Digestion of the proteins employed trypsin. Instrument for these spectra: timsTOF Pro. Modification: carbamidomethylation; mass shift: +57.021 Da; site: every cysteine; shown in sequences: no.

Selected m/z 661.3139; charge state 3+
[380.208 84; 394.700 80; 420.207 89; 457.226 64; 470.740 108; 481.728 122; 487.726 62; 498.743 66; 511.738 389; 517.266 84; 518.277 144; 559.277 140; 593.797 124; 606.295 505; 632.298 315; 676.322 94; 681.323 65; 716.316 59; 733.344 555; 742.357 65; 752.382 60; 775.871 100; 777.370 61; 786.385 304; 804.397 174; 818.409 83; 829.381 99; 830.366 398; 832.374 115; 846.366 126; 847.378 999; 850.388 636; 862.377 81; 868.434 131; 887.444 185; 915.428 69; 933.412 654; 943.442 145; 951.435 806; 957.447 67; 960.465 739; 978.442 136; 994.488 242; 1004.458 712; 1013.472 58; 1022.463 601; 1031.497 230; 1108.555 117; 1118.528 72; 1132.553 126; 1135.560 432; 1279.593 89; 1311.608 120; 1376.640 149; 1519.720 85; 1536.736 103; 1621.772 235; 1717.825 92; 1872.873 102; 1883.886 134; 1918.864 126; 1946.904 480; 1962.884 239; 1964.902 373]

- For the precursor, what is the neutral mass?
  Taking the proton mass 1.00728 off the m/z and then multiplying by 3 gives 1980.920 Da.

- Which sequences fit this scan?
  AQRYSPM[Oxidation]TAINTDNVER
Certainty: very high, 98%

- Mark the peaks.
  {"511.738": "b9 2+", "517.266": "y4", "559.277": "b10-H2O 2+", "606.295": "b5", "632.298": "y5", "716.316": "y6-NH3", "733.344": "y6", "786.385": "b7-CH4SO", "829.381": "y7-H2O", "830.366": "y7-NH3", "832.374": "b7-H2O", "847.378": "y7", "850.388": "b7", "933.412": "b8-H2O", "943.442": "y8-NH3", "951.435": "b8", "960.465": "y8", "1004.458": "b9-H2O", "1022.463": "b9", "1031.497": "y9", "1118.528": "b10-NH3", "1132.553": "y10", "1135.560": "b10", "1279.593": "y11", "1376.640": "y12"}

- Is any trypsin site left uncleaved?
  1 found, after R3.

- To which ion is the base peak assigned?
  The ion y7 gives the peak at m/z 847.378; it corresponds to the last 7 residues (NTDNVER), charge 1+.

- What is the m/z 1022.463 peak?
  That peak, m/z 1022.463, is b9: the first 9 residues (AQRYSPMTA), charge 1+.

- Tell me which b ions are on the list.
  b5, b7, b8, b9 and b10.